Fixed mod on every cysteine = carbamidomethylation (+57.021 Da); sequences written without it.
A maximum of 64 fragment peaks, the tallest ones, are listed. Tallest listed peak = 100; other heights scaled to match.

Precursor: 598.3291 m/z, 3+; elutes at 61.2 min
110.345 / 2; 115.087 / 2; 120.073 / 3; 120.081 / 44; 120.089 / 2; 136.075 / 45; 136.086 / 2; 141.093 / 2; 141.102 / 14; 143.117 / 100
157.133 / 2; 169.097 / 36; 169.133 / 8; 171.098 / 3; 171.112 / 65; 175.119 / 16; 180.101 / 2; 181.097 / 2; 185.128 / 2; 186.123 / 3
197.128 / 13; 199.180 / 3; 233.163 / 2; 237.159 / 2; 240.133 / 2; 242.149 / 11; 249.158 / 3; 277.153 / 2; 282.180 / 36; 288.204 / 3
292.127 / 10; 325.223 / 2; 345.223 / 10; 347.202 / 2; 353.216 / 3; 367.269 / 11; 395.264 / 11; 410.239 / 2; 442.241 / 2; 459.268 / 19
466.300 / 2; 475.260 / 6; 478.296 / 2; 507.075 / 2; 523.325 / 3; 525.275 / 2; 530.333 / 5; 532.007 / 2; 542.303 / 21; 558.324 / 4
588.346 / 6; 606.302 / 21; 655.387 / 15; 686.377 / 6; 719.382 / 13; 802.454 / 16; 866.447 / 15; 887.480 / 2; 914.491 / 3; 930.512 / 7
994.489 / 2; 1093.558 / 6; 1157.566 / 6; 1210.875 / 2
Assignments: F immonium at 120.081; Y immonium at 136.075; int AP-CO at 141.102; a2 at 143.117; int LA-CO at 157.133; int AP at 169.097; b2 at 171.112; y1 at 175.119; int LA at 185.128; int APA at 240.133; b3 at 242.149; int LY-CO at 249.158; int LY at 277.153; int LAP at 282.180; y2 at 288.204; int YQ at 292.127; y3 at 345.223; int LAPA at 353.216; int PALL at 395.264; b5 at 410.239; y4-NH3 at 442.241; y4 at 459.268; b6 at 523.325; y5-CH4SO at 542.303; int PALLY at 558.324; y5 at 606.302; y6-CH4SO at 655.387; y6 at 719.382; y7-CH4SO at 802.454; y7 at 866.447; y8-CH4SO at 930.512; y9 at 1157.566
Putative IDs:
1. GLAPALLYQFLM(+15.99)NGIR: 99%
Molecular formula: C83H133N21O21S
Calculated mass: 1791.9706 Da
Bond coverage: 12 of 15
From protein: Solute carrier family 25 member 35 (SLC25A35, Q3KQZ1)
Residues whose order the peaks leave open: G1-L2, P4-A5, Y8-Q9

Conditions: Sample organism: Homo sapiens. Peptides were produced with trypsin as the protease. Fragmentation by HCD.